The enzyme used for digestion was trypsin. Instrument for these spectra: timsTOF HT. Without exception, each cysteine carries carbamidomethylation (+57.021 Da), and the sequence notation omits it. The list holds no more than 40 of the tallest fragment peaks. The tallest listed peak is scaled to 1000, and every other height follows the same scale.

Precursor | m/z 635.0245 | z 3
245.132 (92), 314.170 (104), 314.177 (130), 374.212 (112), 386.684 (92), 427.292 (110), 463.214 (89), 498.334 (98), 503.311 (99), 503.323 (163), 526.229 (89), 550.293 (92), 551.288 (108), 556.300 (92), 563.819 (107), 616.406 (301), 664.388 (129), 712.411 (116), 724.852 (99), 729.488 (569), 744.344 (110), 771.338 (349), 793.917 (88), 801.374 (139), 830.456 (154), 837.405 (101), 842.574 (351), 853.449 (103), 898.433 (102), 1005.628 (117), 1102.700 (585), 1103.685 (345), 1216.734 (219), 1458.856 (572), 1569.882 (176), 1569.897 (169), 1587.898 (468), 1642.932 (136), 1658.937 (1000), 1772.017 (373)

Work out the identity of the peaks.
503.32 y4
616.41 y5
729.49 y6
842.57 y7
1005.63 y8
1102.70 y9
1216.73 y10
1458.86 y12
1587.90 y13
1658.94 y14
1772.02 y15
245.13 b2
801.37 b7
898.43 b8
664.39 y11-18(2+)
1569.88 y13-18
314.17 internal LAE

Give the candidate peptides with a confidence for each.
MLAELENPYILLVEKK - 99%

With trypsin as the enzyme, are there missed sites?
Number missed: 1, directly after K15.

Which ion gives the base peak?
The annotation at m/z 1658.937 is y14, which stands for the last 14 residues (AELENPYILLVEKK), charge 1+.

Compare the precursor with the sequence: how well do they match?
Referenced to the computed m/z of 635.0252, the error is -1.0 ppm.

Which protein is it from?
Chaperonin GroEL (groL, A0A3M7TK91), residues 211 to 226.